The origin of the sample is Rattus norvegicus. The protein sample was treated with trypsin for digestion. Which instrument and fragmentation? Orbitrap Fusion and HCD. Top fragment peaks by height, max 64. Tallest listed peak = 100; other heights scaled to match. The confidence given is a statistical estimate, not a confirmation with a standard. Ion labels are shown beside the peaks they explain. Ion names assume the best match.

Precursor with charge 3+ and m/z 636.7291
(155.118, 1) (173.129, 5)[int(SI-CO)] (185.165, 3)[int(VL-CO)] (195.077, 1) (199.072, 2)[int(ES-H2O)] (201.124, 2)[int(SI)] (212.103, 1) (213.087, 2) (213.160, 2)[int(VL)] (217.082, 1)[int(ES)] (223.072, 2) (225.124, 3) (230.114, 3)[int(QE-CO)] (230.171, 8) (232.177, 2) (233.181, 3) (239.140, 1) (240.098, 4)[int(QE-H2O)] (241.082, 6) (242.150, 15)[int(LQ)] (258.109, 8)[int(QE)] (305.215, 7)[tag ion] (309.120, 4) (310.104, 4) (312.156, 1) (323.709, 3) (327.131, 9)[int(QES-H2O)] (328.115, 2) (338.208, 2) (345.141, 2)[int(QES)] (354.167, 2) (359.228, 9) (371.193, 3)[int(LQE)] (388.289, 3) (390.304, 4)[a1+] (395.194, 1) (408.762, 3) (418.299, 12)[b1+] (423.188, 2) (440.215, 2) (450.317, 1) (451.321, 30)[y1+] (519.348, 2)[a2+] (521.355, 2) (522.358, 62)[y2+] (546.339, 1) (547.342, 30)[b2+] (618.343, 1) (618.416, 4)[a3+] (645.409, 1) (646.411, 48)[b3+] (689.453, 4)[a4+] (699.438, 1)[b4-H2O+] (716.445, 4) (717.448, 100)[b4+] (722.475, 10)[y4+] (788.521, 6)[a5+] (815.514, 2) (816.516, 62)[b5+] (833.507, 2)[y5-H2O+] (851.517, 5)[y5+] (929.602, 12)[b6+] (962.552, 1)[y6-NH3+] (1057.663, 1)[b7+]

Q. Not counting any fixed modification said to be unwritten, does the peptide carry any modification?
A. Yes, the peptide carries a TMTpro tag on the N-terminus and a TMTpro tag on K12.

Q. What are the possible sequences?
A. [TMTpro]-LEVAVLQESIAK[TMTpro] (high, 99%)

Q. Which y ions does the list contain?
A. y1, y2, y4 and y5.

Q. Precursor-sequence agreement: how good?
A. +3.5 ppm, based on a calculated m/z of 636.7269.

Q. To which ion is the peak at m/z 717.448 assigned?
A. The ion at m/z 717.448 is b4+, corresponding to the first 4 residues (LEVA), charge 1+.

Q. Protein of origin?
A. Proline dehydrogenase (Prodh, F1MAR6), residues 303 to 314.